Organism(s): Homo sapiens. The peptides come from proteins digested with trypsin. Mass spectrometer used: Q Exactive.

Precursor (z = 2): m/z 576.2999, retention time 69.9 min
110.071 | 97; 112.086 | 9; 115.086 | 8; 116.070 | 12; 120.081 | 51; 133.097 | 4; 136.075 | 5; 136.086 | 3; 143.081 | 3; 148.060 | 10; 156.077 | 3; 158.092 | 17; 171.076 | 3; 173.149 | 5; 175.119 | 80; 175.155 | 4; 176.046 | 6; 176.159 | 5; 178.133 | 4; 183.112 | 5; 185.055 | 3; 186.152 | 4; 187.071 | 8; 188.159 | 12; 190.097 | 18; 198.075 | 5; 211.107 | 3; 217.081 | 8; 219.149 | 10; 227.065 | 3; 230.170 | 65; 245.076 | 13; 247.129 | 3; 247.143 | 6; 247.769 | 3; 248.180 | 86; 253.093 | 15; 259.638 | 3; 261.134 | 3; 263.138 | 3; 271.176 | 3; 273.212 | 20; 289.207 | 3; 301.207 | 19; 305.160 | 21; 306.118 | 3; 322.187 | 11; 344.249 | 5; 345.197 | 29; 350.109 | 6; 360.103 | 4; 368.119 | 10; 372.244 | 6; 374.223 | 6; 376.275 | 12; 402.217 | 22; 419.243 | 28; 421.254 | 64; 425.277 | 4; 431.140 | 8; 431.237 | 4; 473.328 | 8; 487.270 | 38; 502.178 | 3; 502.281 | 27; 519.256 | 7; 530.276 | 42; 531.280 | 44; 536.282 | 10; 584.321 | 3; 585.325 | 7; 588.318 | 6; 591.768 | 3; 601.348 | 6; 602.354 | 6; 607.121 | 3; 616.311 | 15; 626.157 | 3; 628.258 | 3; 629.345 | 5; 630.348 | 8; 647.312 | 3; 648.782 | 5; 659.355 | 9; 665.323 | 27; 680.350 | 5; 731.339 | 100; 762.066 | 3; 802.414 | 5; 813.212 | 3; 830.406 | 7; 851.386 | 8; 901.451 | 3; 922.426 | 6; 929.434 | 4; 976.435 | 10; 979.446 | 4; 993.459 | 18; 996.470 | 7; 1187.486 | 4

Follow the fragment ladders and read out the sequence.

Precursor: m/z 576.2999; charge: 2+; neutral mass: 1150.585 Da.

y-ion ladder, read starting at the C-terminus, from H2O plus a proton (19.018):
y1 175.119: +156.101 = R
y2 322.187: +147.068 = F
y3 421.254: +99.067 = V
y4 536.282: +115.028 = D
y5 665.323: +129.041 = E
y? 851.386: +186.063 = a gap consistent with W, or A + D, or E + G
Last y ion to MH+: 300.21 = A with the terminal +229.16

b series, read from the N-terminus, starting from a proton (1.007):
b1 301.207: +300.200 = A with the terminal +229.16
b2 372.244: +71.037 = A
b3 487.270: +115.026 = D
b4 616.311: +129.041 = E
b5 731.339: +115.028 = D
b6 830.406: +99.067 = V
From the end of the b ladder to the whole peptide (MH+, less water): 303.18 = a gap consistent with F + R

Calculated mass 1150.582 Da; matched peptide [TMT6plex]-AADEDVFR.

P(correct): 99%
Matched peaks: 731.339 is b5, 175.119 is y1, 230.170 is intact tag, 421.254 is y3, 120.081 is F immonium, 487.270 is b3, 665.323 is y5, 305.160 is y2-17, 273.212 is a1, 301.207 is b1, 158.092 is y1-17, 616.311 is b4, 322.187 is y2, 536.282 is y4, 112.086 is R-17 immonium, 851.386 is y7, 431.140 is int. ADED, 519.256 is y4-17, 830.406 is b6, 588.318 is a4, 372.244 is b2, 802.414 is a6, 344.249 is a2, 360.103 is int. DED, 647.312 is y5-18, 259.638 is y4-18^2